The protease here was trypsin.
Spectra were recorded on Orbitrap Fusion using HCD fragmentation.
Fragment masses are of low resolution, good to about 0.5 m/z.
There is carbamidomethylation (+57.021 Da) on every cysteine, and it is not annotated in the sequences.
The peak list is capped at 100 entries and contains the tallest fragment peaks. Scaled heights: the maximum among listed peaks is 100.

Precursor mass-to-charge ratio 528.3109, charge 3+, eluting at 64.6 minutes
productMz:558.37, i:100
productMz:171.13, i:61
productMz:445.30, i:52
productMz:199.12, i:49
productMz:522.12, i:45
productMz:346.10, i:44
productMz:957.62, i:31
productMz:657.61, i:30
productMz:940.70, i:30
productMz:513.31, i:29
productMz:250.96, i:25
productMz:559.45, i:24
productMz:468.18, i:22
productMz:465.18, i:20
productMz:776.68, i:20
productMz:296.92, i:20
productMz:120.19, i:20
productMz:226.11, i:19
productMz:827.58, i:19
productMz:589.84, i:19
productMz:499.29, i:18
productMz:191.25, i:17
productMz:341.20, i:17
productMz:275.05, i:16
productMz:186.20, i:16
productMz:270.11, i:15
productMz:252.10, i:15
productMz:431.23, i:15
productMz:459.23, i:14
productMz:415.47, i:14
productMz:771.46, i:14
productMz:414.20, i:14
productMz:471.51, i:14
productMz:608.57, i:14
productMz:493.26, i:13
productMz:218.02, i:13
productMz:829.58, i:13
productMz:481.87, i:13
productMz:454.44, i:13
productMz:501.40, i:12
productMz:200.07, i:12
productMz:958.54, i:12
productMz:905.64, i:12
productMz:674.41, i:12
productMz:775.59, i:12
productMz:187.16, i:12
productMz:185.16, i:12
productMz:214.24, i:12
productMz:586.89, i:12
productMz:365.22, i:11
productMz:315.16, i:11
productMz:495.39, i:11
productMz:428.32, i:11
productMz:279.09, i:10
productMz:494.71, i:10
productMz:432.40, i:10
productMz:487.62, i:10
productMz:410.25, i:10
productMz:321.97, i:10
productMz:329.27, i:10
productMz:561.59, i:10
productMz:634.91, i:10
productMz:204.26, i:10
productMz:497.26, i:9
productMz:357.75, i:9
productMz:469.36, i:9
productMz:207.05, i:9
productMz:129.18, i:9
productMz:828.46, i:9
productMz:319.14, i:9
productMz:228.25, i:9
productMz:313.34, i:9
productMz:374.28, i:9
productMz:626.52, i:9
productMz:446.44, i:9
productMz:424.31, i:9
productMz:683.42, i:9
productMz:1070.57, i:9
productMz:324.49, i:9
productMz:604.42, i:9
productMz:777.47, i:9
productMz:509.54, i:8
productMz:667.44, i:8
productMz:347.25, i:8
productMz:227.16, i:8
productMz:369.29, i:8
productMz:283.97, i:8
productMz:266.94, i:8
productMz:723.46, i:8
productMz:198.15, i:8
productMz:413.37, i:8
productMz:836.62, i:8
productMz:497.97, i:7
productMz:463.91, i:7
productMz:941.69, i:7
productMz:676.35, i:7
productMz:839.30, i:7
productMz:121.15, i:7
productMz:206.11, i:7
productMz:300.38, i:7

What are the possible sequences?
VVAATAIGENVLVAGAK (secure)

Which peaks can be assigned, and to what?
m/z 558.37: y(6)
m/z 171.13: a(2)
m/z 445.30: y(5)
m/z 199.12: b(2)
m/z 522.12: precursor-H2O 3+
m/z 346.10: y(4)
m/z 957.62: y(10)
m/z 513.31: b(6) or b(11) 2+
m/z 559.45: y(6) isotope
m/z 341.20: b(4)
m/z 270.11: b(3)
m/z 771.46: y(8)
m/z 958.54: y(10) isotope
m/z 329.27: y(7) 2+ or y(4)-NH3
m/z 446.44: y(5) isotope
m/z 424.31: b(5)-H2O
m/z 683.42: b(8) or b(15) 2+
m/z 1070.57: y(11)
m/z 463.91: b(10) 2+